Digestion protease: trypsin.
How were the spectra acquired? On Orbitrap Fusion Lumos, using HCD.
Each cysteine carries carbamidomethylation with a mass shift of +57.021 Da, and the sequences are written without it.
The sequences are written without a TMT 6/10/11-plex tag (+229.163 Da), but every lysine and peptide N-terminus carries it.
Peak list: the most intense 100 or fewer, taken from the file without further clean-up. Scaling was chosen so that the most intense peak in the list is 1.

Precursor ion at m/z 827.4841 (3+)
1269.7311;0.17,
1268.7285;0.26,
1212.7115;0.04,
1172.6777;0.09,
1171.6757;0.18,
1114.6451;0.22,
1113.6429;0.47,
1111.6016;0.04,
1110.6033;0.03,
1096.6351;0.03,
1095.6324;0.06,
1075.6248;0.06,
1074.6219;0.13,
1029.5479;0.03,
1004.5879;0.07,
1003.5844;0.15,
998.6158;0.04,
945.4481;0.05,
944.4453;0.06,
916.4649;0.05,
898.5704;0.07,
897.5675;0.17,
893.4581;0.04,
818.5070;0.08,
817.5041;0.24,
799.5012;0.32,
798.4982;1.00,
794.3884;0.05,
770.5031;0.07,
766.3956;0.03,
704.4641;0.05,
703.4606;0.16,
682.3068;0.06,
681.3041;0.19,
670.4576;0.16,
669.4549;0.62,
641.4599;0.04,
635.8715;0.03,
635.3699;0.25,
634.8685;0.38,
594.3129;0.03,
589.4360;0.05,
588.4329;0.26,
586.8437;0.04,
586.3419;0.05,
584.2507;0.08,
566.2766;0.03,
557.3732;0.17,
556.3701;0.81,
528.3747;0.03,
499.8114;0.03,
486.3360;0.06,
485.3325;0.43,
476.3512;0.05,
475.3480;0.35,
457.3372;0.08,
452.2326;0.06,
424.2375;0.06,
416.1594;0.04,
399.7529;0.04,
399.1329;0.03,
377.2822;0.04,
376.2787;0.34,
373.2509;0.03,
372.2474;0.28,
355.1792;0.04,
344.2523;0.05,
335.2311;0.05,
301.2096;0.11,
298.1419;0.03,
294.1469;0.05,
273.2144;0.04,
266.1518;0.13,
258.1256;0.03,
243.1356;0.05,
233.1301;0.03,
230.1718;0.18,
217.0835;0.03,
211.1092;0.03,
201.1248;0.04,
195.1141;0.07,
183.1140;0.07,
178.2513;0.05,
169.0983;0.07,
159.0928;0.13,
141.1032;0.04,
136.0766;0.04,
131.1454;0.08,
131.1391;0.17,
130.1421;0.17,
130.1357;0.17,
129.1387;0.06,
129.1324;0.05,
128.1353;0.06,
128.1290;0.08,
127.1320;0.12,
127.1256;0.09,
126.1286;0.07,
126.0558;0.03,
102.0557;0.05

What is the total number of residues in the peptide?
19 amino acid residues.

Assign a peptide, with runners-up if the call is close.
AAIALEVTDVPPAWNDIVK [99%]

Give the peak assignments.
798.4982 b6, 556.3701 b4, 669.4549 b5, 1113.6429 b9, 485.3325 b3, 634.8685 y9++, 475.3480 y2, 376.2787 y1, 799.5012 b6 M+1, 372.2474 b2, 1268.7285 y9, 588.4329 y3, 635.3699 y9++ M+1, 817.5041 y5, 1114.6451 b9 M+1, 681.3041 int. PPAWND, 230.1718 tag ion, 1171.6757 y8, 897.5675 b7, 130.1357 tag reporter, 131.1391 tag reporter, 130.1421 tag reporter, 1269.7311 y9 M+1, 557.3732 b4 M+1, 703.4606 y4, 670.4576 b5 M+1, 1003.5844 y6, 159.0928 immonium W, 266.1518 int. PPA, 1074.6219 y7, 127.1320 tag reporter, 301.2096 b1, 1172.6777 y8 M+1, 127.1256 tag reporter, 457.3372 a3, 128.1290 tag reporter, 818.5070 y5 M+1, 131.1454 tag reporter, 584.2507 int. PAWND, 126.1286 tag reporter, 770.5031 a6, 195.1141 int. PP, 898.5704 b7 M+1, 169.0983 int. PA, 1004.5879 y6 M+1, 183.1140 int. VT-H2O, 486.3360 b3 M+1, 1095.6324 b9-H2O, 682.3068 int. PPAWND M+1, 1075.6248 y7 M+1, 129.1387 tag reporter, 128.1353 tag reporter, 452.2326 int. PPAW, 102.0557 immonium E, 589.4360 y3 M+1, 344.2523 a2, 129.1324 tag reporter, 243.1356 int. LE, 586.3419 y8++, 476.3512 y2 M+1, 704.4641 y4 M+1, 141.1032 int. PA-CO, 641.4599 a5, 416.1594 int. WND, 998.6158 b8, 201.1248 int. VT, 1212.7115 b10, 586.8437 y8++ M+1, 273.2144 a1, 377.2822 y1 M+1, 355.1792 int. PAW, 635.8715 y9++ M+2, 566.2766 int. PPAWN, 217.0835 int. TD, 258.1256 int. AW, 373.2509 b2 M+1, 528.3747 a4, 1096.6351 b9-H2O M+1